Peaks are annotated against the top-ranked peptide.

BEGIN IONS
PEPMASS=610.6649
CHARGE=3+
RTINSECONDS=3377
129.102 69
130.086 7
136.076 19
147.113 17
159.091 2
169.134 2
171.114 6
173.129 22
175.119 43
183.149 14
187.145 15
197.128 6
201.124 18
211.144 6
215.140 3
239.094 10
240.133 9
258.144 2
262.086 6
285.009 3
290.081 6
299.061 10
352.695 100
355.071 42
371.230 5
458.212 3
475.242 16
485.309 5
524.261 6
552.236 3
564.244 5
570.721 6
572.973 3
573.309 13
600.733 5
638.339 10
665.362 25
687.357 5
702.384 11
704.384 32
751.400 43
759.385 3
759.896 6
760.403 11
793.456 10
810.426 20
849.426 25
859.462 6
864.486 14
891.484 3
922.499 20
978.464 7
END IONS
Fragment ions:
* 175.119 = y1 +R
* 704.384 = y5
* 352.695 = y5(2+)
* 638.339 = y10(2+)
* 702.384 = y11(2+) +K
* 759.896 = y12(2+) +D
* 810.426 = y13(2+) +T
* 211.144 = b2 +LP
* 687.357 = y5-NH3
* 183.149 = a2
Possible identities: {"LPTDKTLLEDPEFRR": "90%"}
Elemental formula: C81H132N22O26; Intensity explained: 33%; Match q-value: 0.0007; Neutral mass: 1828.973 Da

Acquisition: Taxonomy: Arabidopsis thaliana. Enzyme: trypsin. Which instrument? Q Exactive.